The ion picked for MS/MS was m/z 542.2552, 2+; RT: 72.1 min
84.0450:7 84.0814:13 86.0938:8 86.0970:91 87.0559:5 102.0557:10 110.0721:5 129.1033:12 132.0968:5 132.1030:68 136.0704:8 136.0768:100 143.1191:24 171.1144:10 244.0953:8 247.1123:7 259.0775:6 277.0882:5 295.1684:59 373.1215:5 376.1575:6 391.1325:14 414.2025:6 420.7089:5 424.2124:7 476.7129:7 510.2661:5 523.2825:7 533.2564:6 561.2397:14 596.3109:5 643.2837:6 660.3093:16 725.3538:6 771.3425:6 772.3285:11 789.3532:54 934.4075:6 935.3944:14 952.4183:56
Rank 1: GLNEM[+15.9949]VEYI
Estimated confidence: firm, 99%
Elemental formula: C47H74N10O17S; Error: +0.4 ppm; Matched intensity: 91%; Cleavages seen: 6 of 8; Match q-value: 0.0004; Taxon: Homo sapiens; Observed mass: 1082.496 Da; Order not shown by the fragments: G1-L2, N3-E4
Labelled peaks:
136.0768	Y immonium
86.0970	L/I immonium
132.1030	y1
295.1684	y2
952.4183	b8
789.3532	b7
143.1191	a2
660.3093	b6
561.2397	b5
391.1325	internal-NEM[+15.9949]
935.3944	b8-NH3
772.3285	b7-NH3
171.1144	b2
102.0557	E immonium
244.0953	internal-NE
247.1123	internal-M[+15.9949]V
523.2825	y4
424.2124	y3
84.0450	E-H2O immonium
376.1575	internal-EM[+15.9949]V
725.3538	b7-CH4SO
934.4075	b8-H2O
414.2025	b4
771.3425	b7-H2O
533.2564	parent-H2O++
259.0775	internal-EM[+15.9949]-H2O
643.2837	b6-NH3
277.0882	internal-EM[+15.9949]
87.0559	N immonium
373.1215	internal-NEM[+15.9949]-H2O
596.3109	b6-CH4SO

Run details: Organism: Homo sapiens. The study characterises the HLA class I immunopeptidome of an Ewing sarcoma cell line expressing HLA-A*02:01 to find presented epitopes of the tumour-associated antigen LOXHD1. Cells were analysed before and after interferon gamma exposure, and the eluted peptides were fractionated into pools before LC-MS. Conditions of this sample: run type: fraction series; strain: SK-N-MC expressing HLA-A*02:01; material: cells; health: Ewing sarcoma; treatment: interferon gamma; dose: 100 IU/mL; time: 24 h; extract: HLA class I peptides (bb7.2 immunoprecipitation); fraction: 8. Prep note: protease digestion skipped. Which instrument and fragmentation? Orbitrap Fusion and HCD.